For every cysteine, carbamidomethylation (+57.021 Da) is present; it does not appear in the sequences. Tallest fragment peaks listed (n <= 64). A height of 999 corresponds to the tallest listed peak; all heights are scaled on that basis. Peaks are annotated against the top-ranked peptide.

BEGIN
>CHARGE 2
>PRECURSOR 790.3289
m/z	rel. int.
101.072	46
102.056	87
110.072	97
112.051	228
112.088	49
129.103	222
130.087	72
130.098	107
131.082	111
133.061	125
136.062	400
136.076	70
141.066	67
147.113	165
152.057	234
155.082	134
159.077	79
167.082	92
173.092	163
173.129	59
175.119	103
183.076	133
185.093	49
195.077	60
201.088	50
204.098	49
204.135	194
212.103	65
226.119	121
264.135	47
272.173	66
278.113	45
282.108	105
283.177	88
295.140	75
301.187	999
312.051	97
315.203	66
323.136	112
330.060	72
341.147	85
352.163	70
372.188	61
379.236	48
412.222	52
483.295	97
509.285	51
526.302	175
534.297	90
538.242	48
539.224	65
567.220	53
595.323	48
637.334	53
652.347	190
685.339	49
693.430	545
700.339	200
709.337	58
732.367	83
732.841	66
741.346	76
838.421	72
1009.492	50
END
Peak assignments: 147.113: y1, 204.135: y2, 301.187: y3, 526.302: y5, 201.088: b2, 129.103: y1-H2O, 130.087: y1-NH3, 283.177: y3-H2O, 412.222: y4-NH3, 595.323: y6-H3PO4, 652.347: y7-H3PO4, 838.421: y8-H3PO4, 1009.492: y10-H3PO4, 183.076: b2-H2O, 341.147: b4-H2O, 102.056: a1, 173.092: a2, 741.346: precursor-H3PO4^2, 101.072: immonium Q
Plausible peptides:
1. EAGTNGNWGS(ph)PQPGK	firm, 99%
Modified residues: phosphorylation on S10 | Molecular formula: C63H95N20O26P | Theoretical neutral mass: 1578.6464 Da | Error: -2.0 ppm | Matched intensity: 39%

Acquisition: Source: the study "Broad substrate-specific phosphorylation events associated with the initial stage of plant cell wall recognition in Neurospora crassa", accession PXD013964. In terms of species, the sample is from Neurospora crassa. The protein sample was treated with trypsin for digestion. Data were collected on Q Exactive.